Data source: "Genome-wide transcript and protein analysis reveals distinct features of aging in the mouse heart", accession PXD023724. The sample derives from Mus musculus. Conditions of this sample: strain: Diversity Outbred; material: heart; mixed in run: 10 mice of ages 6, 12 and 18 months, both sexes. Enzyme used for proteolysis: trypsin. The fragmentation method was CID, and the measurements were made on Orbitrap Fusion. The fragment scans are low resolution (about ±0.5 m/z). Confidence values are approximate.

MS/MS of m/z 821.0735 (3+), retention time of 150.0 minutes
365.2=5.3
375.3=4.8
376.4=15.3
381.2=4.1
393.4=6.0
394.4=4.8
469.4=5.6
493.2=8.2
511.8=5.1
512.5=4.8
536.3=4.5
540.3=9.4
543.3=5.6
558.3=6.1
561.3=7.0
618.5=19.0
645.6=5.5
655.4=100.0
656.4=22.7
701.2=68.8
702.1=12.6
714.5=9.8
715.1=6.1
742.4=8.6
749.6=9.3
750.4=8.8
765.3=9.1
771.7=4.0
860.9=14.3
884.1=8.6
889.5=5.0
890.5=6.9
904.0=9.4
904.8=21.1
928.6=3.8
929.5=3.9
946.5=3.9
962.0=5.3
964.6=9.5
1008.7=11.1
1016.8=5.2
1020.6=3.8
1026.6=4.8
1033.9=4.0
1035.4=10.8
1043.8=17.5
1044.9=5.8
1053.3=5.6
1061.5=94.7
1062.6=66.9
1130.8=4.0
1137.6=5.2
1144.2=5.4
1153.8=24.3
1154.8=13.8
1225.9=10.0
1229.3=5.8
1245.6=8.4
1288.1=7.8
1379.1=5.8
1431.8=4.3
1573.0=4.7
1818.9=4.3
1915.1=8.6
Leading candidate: unknown
Measured neutral mass: 2460.199 Da